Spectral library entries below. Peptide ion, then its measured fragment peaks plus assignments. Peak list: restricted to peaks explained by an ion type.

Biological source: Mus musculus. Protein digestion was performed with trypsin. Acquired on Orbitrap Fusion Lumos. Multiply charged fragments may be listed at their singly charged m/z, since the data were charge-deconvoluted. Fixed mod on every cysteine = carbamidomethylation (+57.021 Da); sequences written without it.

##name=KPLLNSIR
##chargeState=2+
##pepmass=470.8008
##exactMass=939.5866
mz	rel. int.	assignment
940.593	1000	prec
812.498	774	y7
715.445	153	y6
602.361	112	y5
461.795	97	prec-H2O^2
489.278	61	y4
175.119	37	y1
226.155	21	b2
321.229	16	b3-H2O
452.322	12	b4
Match probability: 99%